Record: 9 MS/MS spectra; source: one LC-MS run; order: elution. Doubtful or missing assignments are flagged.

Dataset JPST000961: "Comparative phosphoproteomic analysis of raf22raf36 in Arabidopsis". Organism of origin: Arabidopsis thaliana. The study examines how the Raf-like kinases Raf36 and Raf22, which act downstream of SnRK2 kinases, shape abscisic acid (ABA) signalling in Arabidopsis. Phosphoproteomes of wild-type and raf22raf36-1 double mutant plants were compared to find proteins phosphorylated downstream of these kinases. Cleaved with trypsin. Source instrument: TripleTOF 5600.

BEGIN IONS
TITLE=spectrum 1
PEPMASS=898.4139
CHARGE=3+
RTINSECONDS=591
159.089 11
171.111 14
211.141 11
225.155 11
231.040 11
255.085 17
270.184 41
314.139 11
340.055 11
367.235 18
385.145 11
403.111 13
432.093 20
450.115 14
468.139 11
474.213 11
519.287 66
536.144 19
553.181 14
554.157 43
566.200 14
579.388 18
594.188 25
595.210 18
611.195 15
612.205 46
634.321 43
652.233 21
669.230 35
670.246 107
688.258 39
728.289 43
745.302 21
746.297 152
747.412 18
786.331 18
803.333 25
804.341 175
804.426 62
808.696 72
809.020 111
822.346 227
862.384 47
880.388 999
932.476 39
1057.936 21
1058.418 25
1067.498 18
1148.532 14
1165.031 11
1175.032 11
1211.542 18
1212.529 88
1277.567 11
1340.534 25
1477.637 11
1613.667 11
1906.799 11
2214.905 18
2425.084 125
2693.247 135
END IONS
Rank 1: GLVPLVGSNNESWC(gsh)QGLDGLSSR
Assignment confidence: 0.40
Neutral mass: 2692.220 Da
Labelled peaks:
519.287	y5
634.321	y6
747.412	y7
804.426	y8
932.476	y9
1340.534	y10
1613.667	y12
1057.936	y17++
1212.529	y20++
808.696	y20+++
171.111	b2
270.184	b3
367.235	b4
579.388	b6
2214.905	b19-NH3
2693.247	precursor
159.089	Imm-W
809.020	y20+++ isotope

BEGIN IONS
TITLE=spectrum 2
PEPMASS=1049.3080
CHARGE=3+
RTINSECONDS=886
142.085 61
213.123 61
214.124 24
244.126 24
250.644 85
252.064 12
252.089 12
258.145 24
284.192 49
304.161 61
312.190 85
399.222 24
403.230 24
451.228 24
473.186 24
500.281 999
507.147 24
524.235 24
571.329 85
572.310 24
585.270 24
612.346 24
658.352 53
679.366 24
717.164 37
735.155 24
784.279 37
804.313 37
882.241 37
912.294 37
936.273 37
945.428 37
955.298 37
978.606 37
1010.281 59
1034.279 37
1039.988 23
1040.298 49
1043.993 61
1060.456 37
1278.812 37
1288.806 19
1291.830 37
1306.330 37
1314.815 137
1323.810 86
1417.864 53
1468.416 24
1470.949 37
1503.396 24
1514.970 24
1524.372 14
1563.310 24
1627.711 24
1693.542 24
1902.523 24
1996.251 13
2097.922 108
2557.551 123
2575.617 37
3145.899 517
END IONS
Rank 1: NKKEALPGWIVLLLVSIVGVVM(ox)ALPLLQL with an M+3 precursor
Assignment confidence: 0.25
Neutral mass: 3144.902 Da (M+3 peak)
Labelled peaks:
1514.970	y28++
1010.281	y28+++
500.281	b4
250.644	b4++
571.329	b5
978.606	b18-H2O++

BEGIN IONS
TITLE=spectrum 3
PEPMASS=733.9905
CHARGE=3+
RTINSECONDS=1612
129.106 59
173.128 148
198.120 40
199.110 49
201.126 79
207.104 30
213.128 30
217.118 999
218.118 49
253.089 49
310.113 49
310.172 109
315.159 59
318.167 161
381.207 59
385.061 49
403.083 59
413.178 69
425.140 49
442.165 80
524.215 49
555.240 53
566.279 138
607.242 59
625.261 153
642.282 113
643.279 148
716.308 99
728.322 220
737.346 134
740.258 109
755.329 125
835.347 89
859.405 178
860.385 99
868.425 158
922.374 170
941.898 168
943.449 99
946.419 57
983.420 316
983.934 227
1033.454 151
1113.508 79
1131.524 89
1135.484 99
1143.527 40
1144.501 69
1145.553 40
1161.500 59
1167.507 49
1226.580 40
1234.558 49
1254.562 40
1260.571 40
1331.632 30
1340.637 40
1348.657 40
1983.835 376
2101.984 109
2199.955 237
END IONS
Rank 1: TVGS(ph)SNNISVQSSPSHGYTPT
Assignment confidence: 0.70
Other possibilities: TVGSS(ph)NNISVQSSPSHGYTPT (0.25); T(ph)VGSSNNISVQSSPSHGYTPT (0.05)
The fragments leave the site open.
Neutral mass: 2198.950 Da
Labelled peaks (best match):
217.118	y2
318.167	y3
859.405	y8
946.419	y9
1033.454	y10
1161.500	y11
1260.571	y12
201.126	b2
425.140	b4
740.258	b7
1167.507	b11
1254.562	b12
860.385	b17++
941.898	b18++
1983.835	b19
199.110	y2-H2O
1143.527	y11-H2O
1144.501	y11-NH3
642.282	b7-H3PO4
835.347	b8-H2O
922.374	b9-H2O
1340.637	b14-H3PO4
943.449	b19-H3PO4++
983.420	b19-H2O++
983.934	b19-NH3++
173.128	a2
728.322	precursor-NH3+++
2199.955	precursor
643.279	PSHGYT internal
218.118	y2 isotope

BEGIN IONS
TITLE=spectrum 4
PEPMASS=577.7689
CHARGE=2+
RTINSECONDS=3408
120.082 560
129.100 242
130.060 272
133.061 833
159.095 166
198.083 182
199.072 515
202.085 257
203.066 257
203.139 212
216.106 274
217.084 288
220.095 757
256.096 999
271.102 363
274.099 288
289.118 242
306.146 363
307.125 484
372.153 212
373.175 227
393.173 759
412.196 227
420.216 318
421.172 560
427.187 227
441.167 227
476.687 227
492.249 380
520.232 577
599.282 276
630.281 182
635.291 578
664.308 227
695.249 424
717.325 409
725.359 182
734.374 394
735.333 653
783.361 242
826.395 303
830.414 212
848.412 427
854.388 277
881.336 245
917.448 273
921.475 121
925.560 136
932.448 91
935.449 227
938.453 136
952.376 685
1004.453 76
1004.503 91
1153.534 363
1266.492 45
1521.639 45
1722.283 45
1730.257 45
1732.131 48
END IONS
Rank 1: DTGFVGSALSSN
Assignment confidence: 0.99
Explained intensity: 64%; Neutral mass: 1153.523 Da; Termini: one end was not made by the enzyme
Labelled peaks:
133.061	y1
220.095	y2
307.125	y3
420.216	y4
635.291	y7
734.374	y8
938.453	y10
217.084	b2
274.099	b3
421.172	b4
520.232	b5
664.308	b7
735.333	b8
848.412	b9
935.449	b10
202.085	y2-H2O
203.066	y2-NH3
289.118	y3-H2O
199.072	b2-H2O
256.096	b3-H2O
717.325	b8-H2O
830.414	b9-H2O
917.448	b10-H2O
1004.453	b11-H2O
393.173	a4
492.249	a5
306.146	TGF internal
120.082	Imm-F

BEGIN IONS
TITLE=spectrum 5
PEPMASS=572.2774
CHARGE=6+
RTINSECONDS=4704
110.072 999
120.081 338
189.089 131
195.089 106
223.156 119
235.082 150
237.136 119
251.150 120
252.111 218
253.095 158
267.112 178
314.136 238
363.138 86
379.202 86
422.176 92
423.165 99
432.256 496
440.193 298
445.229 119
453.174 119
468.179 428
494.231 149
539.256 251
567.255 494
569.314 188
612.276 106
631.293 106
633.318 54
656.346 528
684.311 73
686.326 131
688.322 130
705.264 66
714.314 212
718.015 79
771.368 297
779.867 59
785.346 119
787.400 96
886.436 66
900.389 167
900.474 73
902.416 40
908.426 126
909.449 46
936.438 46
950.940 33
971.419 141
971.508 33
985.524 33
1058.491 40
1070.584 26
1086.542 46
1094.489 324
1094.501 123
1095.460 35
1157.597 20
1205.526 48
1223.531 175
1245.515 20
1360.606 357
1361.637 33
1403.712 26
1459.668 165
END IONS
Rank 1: SENHVFADAIGHHIQNVVVHEGEHDSHGSIR with an M+1 precursor
Assignment confidence: 0.85
Explained intensity: 78%; Protein match: AT4G23670 protein (At4g23670, Q9SUR0); Protein positions: 26-56; Neutral mass: 3427.621 Da (M+1 peak)
Labelled peaks:
432.256	y4
569.314	y5
656.346	y6
771.368	y7
908.426	y8
1094.501	y10
1223.531	y11
612.276	y11++
1360.606	y12
1459.668	y13
779.867	y14++
886.436	y16++
468.179	b4
567.255	b5
714.314	b6
785.346	b7
900.389	b8
971.419	b9
539.256	y10-NH3++
1205.526	y11-H2O
631.293	b12-NH3++
189.089	a2
440.193	a4
686.326	precursor^5
195.089	GH internal
223.156	HI-CO internal
237.136	HV internal
251.150	HI internal
252.111	NH internal
253.095	HD internal
267.112	HE internal
379.202	HIQ internal
445.229	IGHH internal
453.174	HEGE internal
110.072	Imm-H
120.081	Imm-F

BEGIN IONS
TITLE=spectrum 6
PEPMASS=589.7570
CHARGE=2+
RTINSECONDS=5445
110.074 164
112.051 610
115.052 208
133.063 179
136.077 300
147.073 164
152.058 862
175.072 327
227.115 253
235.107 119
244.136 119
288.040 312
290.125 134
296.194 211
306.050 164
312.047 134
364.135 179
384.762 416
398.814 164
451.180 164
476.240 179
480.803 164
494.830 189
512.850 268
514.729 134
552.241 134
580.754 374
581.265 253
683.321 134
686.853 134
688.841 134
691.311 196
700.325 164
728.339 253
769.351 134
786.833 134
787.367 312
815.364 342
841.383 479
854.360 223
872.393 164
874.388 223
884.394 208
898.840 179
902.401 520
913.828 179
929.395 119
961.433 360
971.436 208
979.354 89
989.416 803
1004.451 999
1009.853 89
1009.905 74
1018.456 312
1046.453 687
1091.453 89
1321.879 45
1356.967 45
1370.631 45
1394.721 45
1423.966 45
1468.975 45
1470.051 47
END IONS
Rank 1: SSYSRFSSSGGG
Assignment confidence: 0.99
Explained intensity: 53%; Protein match: Keratin, type I cytoskeletal 9 (KRT9, P35527); Protein positions: 30-41; Neutral mass: 1177.499 Da; Termini: one end was not made by the enzyme
Labelled peaks:
133.063	y2
451.180	y6
841.383	y9
1004.451	y10
1091.453	y11
175.072	b2
581.265	b5
728.339	b6
815.364	b7
902.401	b8
989.416	b9
1046.453	b10
552.241	b11++
115.052	y2-H2O
884.394	b8-H2O
971.436	b9-H2O
514.729	b10-H2O++
147.073	a2
787.367	a7
961.433	a9
1018.456	a10
580.754	precursor-H2O++
235.107	FS internal
244.136	SR internal
136.077	Imm-Y

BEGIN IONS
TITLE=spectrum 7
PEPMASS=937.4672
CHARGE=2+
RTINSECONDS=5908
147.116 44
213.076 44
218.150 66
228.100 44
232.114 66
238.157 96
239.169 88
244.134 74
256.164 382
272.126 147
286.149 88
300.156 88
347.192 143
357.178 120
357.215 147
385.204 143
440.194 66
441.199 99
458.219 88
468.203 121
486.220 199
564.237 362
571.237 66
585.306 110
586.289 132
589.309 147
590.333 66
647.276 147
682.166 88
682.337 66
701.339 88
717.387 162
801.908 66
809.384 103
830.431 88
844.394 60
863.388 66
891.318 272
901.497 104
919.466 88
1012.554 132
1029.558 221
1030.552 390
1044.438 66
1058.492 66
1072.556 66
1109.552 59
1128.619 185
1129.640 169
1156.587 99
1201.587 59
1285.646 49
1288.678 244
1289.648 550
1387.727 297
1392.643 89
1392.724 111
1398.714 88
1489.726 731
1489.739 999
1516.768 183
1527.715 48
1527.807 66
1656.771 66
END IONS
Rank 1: ADVAEVC(cam)VQALQLEEAK with an M+1 precursor
Assignment confidence: 0.90
Explained intensity: 37%; Neutral mass: 1872.920 Da (M+1 peak)
Labelled peaks:
147.116	y1
218.150	y2
347.192	y3
589.309	y5
717.387	y6
830.431	y7
901.497	y8
1029.558	y9
1128.619	y10
1288.678	y11
1387.727	y12
1516.768	y13
286.149	b3
357.178	b4
486.220	b5
585.306	b6
844.394	b8
1156.587	b11
458.219	y4-H2O
1012.554	y9-NH3
468.203	b5-H2O
300.156	VAE internal
1030.552	y9 isotope
1129.640	y10 isotope

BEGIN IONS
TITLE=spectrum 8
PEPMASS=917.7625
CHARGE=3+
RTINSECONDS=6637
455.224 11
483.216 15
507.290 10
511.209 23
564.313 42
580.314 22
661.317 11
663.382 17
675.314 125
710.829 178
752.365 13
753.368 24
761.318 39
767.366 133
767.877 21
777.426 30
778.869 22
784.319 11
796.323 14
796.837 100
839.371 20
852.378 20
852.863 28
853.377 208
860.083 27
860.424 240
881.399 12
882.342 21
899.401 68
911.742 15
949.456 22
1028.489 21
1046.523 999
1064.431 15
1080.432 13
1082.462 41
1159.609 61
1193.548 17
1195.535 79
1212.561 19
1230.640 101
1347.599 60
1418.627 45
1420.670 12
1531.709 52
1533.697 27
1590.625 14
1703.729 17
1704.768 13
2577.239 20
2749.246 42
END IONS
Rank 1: T(ph)AVTELAEAVEYYGKYDT(ph)AKIVR with an M+1 precursor
Assignment confidence: 0.20
Other possibilities: TAVT(ph)ELAEAVEYYGKYDT(ph)AKIVR with an M+1 precursor (0.15); TAVT(ph)ELAEAVEYYGKY(ph)DTAKIVR with an M+1 precursor (0.10); T(ph)AVTELAEAVEYYGKY(ph)DTAKIVR with an M+1 precursor (0.10)
The fragments leave the site open.
Neutral mass: 2750.266 Da (M+1 peak)
Labelled peaks (best match):
1230.640	y10
778.869	y12++
1028.489	y17++
853.377	b15++
911.742	precursor-NH3+++

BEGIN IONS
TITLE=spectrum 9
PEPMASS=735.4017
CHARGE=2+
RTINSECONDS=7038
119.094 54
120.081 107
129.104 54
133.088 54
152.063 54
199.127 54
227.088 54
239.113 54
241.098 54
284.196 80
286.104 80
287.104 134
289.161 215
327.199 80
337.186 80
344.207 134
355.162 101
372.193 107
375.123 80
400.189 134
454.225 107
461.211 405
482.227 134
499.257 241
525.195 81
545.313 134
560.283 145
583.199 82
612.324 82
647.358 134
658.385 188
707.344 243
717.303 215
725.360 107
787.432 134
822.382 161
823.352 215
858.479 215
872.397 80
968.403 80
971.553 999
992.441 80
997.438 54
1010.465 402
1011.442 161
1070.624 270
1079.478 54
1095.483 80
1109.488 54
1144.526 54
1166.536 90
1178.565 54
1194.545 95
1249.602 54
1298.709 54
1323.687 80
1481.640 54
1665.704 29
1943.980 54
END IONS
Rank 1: N(deam)GNLVLAELNGQVK
Assignment confidence: 0.65
Other possibilities: NGN(deam)LVLAELNGQVK (0.35)
The fragments leave the site open.
Neutral mass: 1468.789 Da
Labelled peaks (best match):
545.313	y5
658.385	y6
787.432	y7
858.479	y8
971.553	y9
1070.624	y10
287.104	b3
400.189	b4
499.257	b5
612.324	b6
1323.687	b13
129.104	y1-H2O
482.227	b5-NH3
372.193	a4
284.196	VLA internal
327.199	NLV internal